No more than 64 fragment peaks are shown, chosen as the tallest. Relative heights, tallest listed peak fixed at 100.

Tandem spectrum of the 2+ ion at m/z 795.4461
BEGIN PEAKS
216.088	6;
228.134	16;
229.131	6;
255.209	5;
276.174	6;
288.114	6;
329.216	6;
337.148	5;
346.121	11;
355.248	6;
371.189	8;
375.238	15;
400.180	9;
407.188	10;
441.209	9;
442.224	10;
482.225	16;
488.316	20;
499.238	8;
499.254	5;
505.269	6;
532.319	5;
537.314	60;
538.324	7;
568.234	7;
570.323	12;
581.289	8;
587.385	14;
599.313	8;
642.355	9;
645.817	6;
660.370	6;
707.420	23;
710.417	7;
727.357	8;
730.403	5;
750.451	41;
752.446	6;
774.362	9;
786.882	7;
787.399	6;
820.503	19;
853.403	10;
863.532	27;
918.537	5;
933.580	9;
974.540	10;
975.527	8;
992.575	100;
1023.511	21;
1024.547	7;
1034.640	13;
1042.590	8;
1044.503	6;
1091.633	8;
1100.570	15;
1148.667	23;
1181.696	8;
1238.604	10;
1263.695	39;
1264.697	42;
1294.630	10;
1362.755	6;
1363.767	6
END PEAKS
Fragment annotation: 375.24 -> y(3), 488.32 -> y(4), 587.39 -> y(5), 750.45 -> y(6), 863.53 -> y(7), 992.58 -> y(8), 1091.63 -> y(9), 1148.67 -> y(10), 1263.70 -> y(11), 1362.76 -> y(12), 228.13 -> b(2), 442.22 -> b(4), 499.25 -> b(5), 727.36 -> b(7), 537.31 -> y(9)-18^2+, 730.40 -> y(13)-17^2+, 482.23 -> b(5)-17, 581.29 -> b(6)-17, 371.19 -> int(VDGV), 1264.70 -> y(11) isotope, 1363.77 -> y(12) isotope
Match: LNVDGVEIYVIVTR - very strong, 99%
Precursor mass error: -3.0 ppm
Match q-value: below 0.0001
Species: Mus musculus
Neutral mass: 1588.878 Da

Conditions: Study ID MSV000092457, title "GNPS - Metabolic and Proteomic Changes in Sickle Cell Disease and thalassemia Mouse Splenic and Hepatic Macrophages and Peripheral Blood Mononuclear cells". Sample source (organism): Mus musculus. The study asks how macrophage metabolism and proteome are reprogrammed in two mouse models of beta-globin disorders: Berkeley sickle cell mice (Berk-ss) and beta-thalassemia mice (Hbbth3/+). Both are compared with background C57BL6/J mice. Spleen macrophages, liver macrophages and peripheral blood mononuclear cells were profiled by metabolomics and proteomics. Conditions of this sample: material: spleen macrophages; health: beta-thalassemia; genotype: Hbbth3/+ (heterozygous beta1/beta2 globin deletion). Proteolysis: trypsin. Note that the instrument was timsTOF Pro 2.